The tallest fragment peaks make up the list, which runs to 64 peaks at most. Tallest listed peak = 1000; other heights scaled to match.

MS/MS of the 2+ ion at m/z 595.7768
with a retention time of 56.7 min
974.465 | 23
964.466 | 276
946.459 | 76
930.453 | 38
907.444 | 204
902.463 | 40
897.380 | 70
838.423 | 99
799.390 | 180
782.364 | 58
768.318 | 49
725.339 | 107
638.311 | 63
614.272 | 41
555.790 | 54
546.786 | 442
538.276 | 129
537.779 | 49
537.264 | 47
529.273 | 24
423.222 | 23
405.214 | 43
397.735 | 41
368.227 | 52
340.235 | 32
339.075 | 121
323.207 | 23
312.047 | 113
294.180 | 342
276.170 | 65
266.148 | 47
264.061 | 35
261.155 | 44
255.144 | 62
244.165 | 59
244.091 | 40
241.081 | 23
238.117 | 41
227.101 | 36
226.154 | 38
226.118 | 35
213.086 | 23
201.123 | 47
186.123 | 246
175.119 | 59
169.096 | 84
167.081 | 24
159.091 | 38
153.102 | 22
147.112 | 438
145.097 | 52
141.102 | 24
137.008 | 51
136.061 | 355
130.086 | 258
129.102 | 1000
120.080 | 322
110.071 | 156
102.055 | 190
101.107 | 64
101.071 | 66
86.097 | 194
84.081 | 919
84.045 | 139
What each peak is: {"84.045": "imm. E-H2O", "84.081": "imm. K-NH3", "86.097": "imm. L/I", "101.107": "a1", "102.055": "imm. E", "120.080": "imm. F", "129.102": "y1-H2O", "130.086": "y1-NH3", "147.112": "y1", "169.096": "b2-NH3", "186.123": "b2", "201.123": "int. LS", "244.091": "int. NE", "255.144": "b3-H3PO4", "276.170": "y2-H2O", "294.180": "y2", "368.227": "b4-H3PO4", "405.214": "y3-H2O", "423.222": "y3", "537.264": "y4", "546.786": "parent-H3PO4²⁺", "638.311": "y5", "725.339": "y6", "768.318": "b7", "799.390": "b8-H3PO4", "838.423": "y7", "907.444": "y8-H3PO4", "946.459": "b9-H3PO4", "964.466": "y9-H3PO4"}
Candidates, best first: {"KGS[+79.9663]LSTNEFK": 0.99}
Chemical formula: C48H80N13O20P; Precursor error: +0.9 ppm; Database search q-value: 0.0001; Stretches of unproven order: K1-G2

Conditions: The study's record names Macaca mulatta and Rattus norvegicus. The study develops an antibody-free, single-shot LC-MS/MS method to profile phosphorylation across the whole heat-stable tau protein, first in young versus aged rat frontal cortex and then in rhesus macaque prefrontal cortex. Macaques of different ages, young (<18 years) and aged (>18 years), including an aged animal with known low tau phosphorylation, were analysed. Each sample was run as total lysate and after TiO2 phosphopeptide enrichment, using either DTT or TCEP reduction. The proteins had been digested by trypsin. Which instrument? Q Exactive.